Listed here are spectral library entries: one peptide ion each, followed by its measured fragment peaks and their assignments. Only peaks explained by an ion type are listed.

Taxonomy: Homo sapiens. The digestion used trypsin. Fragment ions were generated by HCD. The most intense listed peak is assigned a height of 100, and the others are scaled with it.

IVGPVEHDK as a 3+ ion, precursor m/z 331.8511
MZ=781.3853|INT=28 = y7
MZ=724.3625|INT=12 = y6
MZ=627.3109|INT=57 = y5
MZ=578.2570|INT=7 = PVEHD internal
MZ=528.2431|INT=35 = y4
MZ=510.2328|INT=18 = y4-H2O
MZ=481.2059|INT=6 = VEHD internal
MZ=399.2025|INT=39 = y3
MZ=382.1359|INT=11 = EHD internal
MZ=381.1895|INT=5 = y3-H2O
MZ=366.1776|INT=6 = VEH internal
MZ=364.1251|INT=7 = EHD-H2O internal
MZ=262.1402|INT=16 = y2
MZ=254.1497|INT=8 = VGP internal
MZ=213.1602|INT=13 = b2
MZ=185.1652|INT=73 = a2
MZ=147.1132|INT=100 = y1
MZ=130.0867|INT=36 = y1-NH3
MZ=129.1027|INT=71 = y1-H2O
MZ=110.0719|INT=31 = imm(H)
ID confidence: near certain, 99%

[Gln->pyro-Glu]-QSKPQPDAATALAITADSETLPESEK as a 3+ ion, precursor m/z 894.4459
MZ=1491.7240|INT=4 = y14 isotope
MZ=1490.7137|INT=3 = y14
MZ=1476.7615|INT=3 = b15
MZ=1420.6952|INT=6 = y13 isotope
MZ=1419.7015|INT=6 = y13
MZ=1375.7351|INT=10 = b14
MZ=1358.7089|INT=1 = b14-NH3
MZ=1306.6027|INT=25 = y12
MZ=1288.5978|INT=4 = y12-H2O
MZ=1262.6410|INT=22 = b13
MZ=1244.6335|INT=4 = b13-H2O
MZ=1205.5536|INT=18 = y11
MZ=1191.6052|INT=15 = b12
MZ=1174.5844|INT=2 = b12-NH3
MZ=1134.5181|INT=25 = y10
MZ=1116.5081|INT=3 = y10-H2O
MZ=1078.5188|INT=37 = b11
MZ=1060.5065|INT=4 = b11-H2O
MZ=1019.4891|INT=16 = y9
MZ=1007.4843|INT=8 = b10
MZ=989.4771|INT=15 = b10-H2O
MZ=932.4568|INT=10 = y8
MZ=914.4571|INT=1 = y8-H2O
MZ=906.4379|INT=6 = b9
MZ=835.4001|INT=4 = b8
MZ=803.4160|INT=14 = y7
MZ=764.3645|INT=3 = b7
MZ=702.3663|INT=14 = y6
MZ=589.2841|INT=100 = y5
MZ=571.2700|INT=6 = y5-H2O
MZ=552.2768|INT=6 = b5
MZ=535.2543|INT=3 = b5-NH3
MZ=492.2331|INT=1 = y4
MZ=443.1776|INT=5 = PESE internal
MZ=438.2014|INT=4 = PQPD internal
MZ=363.1877|INT=17 = y3
MZ=314.1358|INT=3 = PES internal
MZ=288.1195|INT=5 = TAD internal
MZ=286.1762|INT=4 = TAL internal
MZ=276.1556|INT=3 = y2
MZ=270.1088|INT=3 = TAD-H2O internal
MZ=268.1653|INT=8 = TAL-H2O internal
MZ=258.1451|INT=1 = y2-H2O
MZ=227.1030|INT=4 = PE internal
MZ=226.1195|INT=3 = PQ internal
MZ=217.0813|INT=1 = SE internal
MZ=215.1395|INT=6 = IT internal
MZ=213.0873|INT=2 = PD internal
MZ=197.1290|INT=4 = IT-H2O internal
MZ=187.1444|INT=1 = IT-CO internal
MZ=185.1286|INT=5 = AL internal
MZ=173.0928|INT=4 = y3-H2O 2+
MZ=157.1342|INT=4 = AL-CO internal
MZ=155.0820|INT=1 = b3-H2O 2+
MZ=147.1131|INT=9 = y1
MZ=130.0869|INT=3 = y1-NH3
MZ=129.1028|INT=8 = y1-H2O
ID confidence: near certain, 99%

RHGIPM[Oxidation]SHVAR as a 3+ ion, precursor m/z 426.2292
MZ=919.5165|INT=2 = y9-CH4SO
MZ=813.4023|INT=8 = y7
MZ=795.3933|INT=4 = b7
MZ=749.4072|INT=23 = y7-CH4SO
MZ=731.3953|INT=6 = b7-CH4SO
MZ=716.3566|INT=6 = y6
MZ=708.3667|INT=1 = b6
MZ=652.3537|INT=25 = y6-CH4SO
MZ=644.3621|INT=2 = b6-CH4SO
MZ=569.3159|INT=44 = y5
MZ=552.2947|INT=1 = y5-NH3
MZ=551.3072|INT=7 = y5-H2O
MZ=482.2848|INT=28 = y4
MZ=464.2737|INT=100 = b4
MZ=447.2456|INT=6 = b4-NH3
MZ=436.2785|INT=57 = a4
MZ=407.2035|INT=4 = y7 2+
MZ=395.2054|INT=1 = SHVA internal
MZ=351.1895|INT=32 = b3
MZ=345.2248|INT=39 = y3
MZ=334.1630|INT=4 = b3-NH3
MZ=328.1989|INT=2 = y3-NH3
MZ=324.1671|INT=3 = SHV internal
MZ=308.1729|INT=4 = HGI internal
MZ=294.1674|INT=4 = b2
MZ=277.1395|INT=5 = b2-NH3
MZ=266.1725|INT=2 = a2
MZ=246.1564|INT=23 = y2
MZ=245.0966|INT=10 = PM[Oxidation] internal
MZ=237.1346|INT=4 = HV internal
MZ=229.1301|INT=2 = y2-NH3
MZ=225.0987|INT=6 = SH internal
MZ=209.1409|INT=2 = HV-CO internal
MZ=197.1038|INT=6 = SH-CO internal
MZ=195.0883|INT=5 = HG internal
MZ=175.1194|INT=33 = y1
MZ=171.1136|INT=2 = GI internal
MZ=158.0927|INT=6 = y1-NH3
MZ=157.1088|INT=10 = y1-H2O
MZ=143.1183|INT=2 = GI-CO internal
MZ=112.0875|INT=9 = imm(R-NH3)
MZ=110.0718|INT=63 = imm(H)
ID confidence: near certain, 99%